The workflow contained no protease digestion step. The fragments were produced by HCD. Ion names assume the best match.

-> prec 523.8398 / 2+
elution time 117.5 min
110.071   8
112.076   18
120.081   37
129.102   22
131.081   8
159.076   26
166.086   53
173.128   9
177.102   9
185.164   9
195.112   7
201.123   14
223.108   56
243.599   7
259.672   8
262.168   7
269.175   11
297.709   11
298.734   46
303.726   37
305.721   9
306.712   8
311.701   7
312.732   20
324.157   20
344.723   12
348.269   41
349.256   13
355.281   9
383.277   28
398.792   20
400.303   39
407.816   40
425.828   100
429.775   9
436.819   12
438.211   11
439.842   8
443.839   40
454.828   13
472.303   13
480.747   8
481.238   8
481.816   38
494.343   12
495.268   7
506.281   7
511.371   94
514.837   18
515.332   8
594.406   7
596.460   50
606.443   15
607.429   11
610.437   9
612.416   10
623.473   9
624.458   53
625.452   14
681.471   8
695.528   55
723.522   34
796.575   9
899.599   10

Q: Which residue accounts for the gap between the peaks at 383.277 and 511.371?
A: The residue matching the gap of 128.094 is lysine (K), residue mass 128.095.

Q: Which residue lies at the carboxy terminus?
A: Phenylalanine [F].

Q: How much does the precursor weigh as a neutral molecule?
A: A neutral mass of 1045.665 Da follows from (m/z − 1.00728) × 2.

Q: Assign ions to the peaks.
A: y1 166.086; y2 223.108; y3 324.157; b3 383.277; b4 511.371; b5 624.458; b5 2+ 312.732; b6 723.522; b4-NH3 494.343; b5-H2O 606.443; b5-NH3 607.429; b5-H2O 2+ 303.726; a3 355.281; a5 596.460; a6 695.528; precursor-H2O 2+ 514.837; precursor-NH3 2+ 515.332; imm(F) 120.081

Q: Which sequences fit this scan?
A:
#1 RILKIVTGF - 0.99